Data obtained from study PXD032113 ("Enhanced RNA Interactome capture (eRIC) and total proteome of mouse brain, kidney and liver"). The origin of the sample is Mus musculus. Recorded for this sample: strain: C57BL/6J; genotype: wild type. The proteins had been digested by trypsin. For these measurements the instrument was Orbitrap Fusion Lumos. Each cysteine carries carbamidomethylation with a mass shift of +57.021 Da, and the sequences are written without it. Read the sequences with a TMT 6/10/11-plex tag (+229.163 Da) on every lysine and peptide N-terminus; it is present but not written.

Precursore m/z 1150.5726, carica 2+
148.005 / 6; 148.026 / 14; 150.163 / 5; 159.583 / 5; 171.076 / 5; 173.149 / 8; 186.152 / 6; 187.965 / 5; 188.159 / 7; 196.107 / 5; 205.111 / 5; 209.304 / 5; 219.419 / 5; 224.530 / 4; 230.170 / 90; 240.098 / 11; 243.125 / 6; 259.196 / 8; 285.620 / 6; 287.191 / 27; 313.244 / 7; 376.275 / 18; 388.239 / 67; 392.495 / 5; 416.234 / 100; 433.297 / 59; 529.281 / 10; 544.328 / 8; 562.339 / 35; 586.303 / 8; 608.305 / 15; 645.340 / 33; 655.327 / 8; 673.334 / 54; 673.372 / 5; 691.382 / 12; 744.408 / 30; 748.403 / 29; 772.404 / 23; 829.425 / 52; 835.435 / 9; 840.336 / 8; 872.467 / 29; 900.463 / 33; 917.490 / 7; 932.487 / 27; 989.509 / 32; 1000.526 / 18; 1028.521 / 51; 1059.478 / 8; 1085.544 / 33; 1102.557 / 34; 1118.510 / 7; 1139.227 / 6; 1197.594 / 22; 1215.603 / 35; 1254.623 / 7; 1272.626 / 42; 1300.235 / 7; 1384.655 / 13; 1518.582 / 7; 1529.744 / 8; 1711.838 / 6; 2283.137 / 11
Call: GEP[+15.9949]GSVGAQGP[+15.9949]P[+15.9949]GPSGEEGK
ID confidence: 0.90
Molecular formula: C90[13C]8H156N24[15N]2O37
Calculated monoisotopic mass: 2299.1334 Da
Error: -1.2 ppm
Bonds covered: 19 of 19
Neutral mass: 2299.131 Da
Annotation: y1 376.275, y2 433.297, y3 562.339, y4 691.382, y5 748.403, y6 835.435, y7 932.487, y8 989.509, y9 1102.557, y10 1215.603, y10²⁺ 608.305, y11 1272.626, b1 287.191, b2 416.234, b3 529.281, b4 586.303, b5 673.334, b6 772.404, b7 829.425, b8 900.463, b9 1028.521, b10 1085.544, y3-H2O 544.328, y4-H2O 673.372, y10-H2O 1197.594, y11-H2O 1254.623, b5-H2O 655.327, a1 259.196, a2 388.239, a5 645.340, a6 744.408, a8 872.467, a9 1000.526, internal-P[+15.9949]G 171.076, whole tag 230.170